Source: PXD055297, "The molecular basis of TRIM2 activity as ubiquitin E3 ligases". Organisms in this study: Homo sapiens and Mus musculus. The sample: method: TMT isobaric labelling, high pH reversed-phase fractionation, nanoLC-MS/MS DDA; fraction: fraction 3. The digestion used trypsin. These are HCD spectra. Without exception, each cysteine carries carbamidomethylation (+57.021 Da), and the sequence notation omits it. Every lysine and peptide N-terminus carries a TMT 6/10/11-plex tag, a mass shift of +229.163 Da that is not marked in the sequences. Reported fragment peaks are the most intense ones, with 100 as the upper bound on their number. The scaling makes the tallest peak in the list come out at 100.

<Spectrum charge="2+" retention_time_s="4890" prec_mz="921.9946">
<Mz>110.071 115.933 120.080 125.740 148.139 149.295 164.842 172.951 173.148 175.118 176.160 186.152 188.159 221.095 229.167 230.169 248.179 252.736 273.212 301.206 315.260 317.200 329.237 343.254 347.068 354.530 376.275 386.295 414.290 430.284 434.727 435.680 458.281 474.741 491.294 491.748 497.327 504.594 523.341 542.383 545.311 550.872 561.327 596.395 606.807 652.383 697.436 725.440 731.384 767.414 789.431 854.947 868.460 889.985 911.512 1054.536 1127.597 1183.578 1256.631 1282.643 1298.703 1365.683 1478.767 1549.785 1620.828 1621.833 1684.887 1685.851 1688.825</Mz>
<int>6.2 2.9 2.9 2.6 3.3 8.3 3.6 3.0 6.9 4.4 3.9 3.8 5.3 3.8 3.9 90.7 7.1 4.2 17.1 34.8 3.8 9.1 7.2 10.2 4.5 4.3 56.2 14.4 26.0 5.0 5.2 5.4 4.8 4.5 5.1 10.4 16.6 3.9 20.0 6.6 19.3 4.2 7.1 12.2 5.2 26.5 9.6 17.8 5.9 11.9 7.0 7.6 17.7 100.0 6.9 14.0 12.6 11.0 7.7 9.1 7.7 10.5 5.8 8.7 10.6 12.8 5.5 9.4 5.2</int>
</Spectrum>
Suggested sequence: ALM[Oxidation]VEWTDEFK
Reliability: probable, 90%
Alternative assignments: n/a
Modified residues: oxidation on M3
Calculated mass: 1841.9639 Da
Cleavages seen: 10 of 10
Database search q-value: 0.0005
Peaks accounted for: 120.080: F immonium, 230.169: tag ion, 273.212: a1, 301.206: b1, 376.275: y1, 386.295: a2, 414.290: b2, 434.727: y5^2, 497.327: b3-CH4SO, 523.341: y2, 561.327: b3, 596.395: b4-CH4SO, 652.383: y3, 725.440: b5-CH4SO, 767.414: y4, 789.431: b5, 868.460: y5, 889.985: prec-CH4SO^2, 911.512: b6-CH4SO, 1054.536: y6, 1183.578: y7, 1256.631: b9-CH4SO, 1282.643: y8, 1365.683: y9-CH4SO, 1478.767: y10-CH4SO